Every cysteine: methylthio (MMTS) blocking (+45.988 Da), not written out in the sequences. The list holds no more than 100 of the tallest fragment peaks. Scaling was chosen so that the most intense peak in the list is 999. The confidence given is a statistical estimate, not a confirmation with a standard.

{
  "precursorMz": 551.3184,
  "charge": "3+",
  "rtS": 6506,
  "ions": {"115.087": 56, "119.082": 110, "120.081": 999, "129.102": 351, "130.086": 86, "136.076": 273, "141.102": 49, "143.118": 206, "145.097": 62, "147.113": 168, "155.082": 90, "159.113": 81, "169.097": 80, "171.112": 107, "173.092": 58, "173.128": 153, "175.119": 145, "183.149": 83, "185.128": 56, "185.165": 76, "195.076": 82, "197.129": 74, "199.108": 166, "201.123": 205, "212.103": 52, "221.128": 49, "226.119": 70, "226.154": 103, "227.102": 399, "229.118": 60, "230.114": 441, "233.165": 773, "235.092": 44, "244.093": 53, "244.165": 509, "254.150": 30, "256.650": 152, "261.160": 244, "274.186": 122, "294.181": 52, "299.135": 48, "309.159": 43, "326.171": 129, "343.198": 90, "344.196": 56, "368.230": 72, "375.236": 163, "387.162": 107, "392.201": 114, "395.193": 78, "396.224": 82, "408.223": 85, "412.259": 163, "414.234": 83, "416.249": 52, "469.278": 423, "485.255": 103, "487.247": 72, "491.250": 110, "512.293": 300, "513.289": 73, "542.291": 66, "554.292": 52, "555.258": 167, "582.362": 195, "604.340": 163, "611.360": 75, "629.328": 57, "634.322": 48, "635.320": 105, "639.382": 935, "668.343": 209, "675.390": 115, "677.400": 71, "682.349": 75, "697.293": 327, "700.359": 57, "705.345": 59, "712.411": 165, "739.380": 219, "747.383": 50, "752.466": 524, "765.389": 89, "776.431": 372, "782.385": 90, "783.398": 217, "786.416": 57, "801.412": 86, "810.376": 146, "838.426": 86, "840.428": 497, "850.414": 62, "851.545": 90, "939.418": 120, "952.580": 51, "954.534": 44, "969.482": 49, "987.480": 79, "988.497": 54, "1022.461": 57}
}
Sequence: TQIAAGSATVLGLGPAPK
Assignment confidence: very high
PTMs: none
Error: +1.8 ppm
Bond coverage: 14 of 17
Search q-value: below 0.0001
From protein: Peptidyl-tRNA hydrolase 2 (PTH2, P34222)
Stretches of unproven order: T1-Q2, A5-G6, P15-A16
Fragment assignments:
129.102,y1-H2O
130.086,y1-NH3
147.113,y1
212.103,b2-H2O
226.119,internal GPA
226.154,y2-H2O
230.114,b2
244.165,y2
326.171,b3-NH3
343.198,b3
368.230,y8-NH3++
396.224,b4-H2O
412.259,y4
414.234,b4
469.278,y5
542.291,b6
582.362,y6
629.328,b7
639.382,y7
682.349,b8-H2O
700.359,b8
752.466,y8
783.398,b9-H2O
801.412,b9
851.545,y9
952.580,y10

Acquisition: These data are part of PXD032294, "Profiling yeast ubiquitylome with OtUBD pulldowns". The biological source of the sample is Saccharomyces cerevisiae. Conditions of this sample: material: whole cell lysate, affinity pulldown eluate; medium: YPD; time: mid-exponential phase. Protease used: trypsin. The measurements were made on Q Exactive.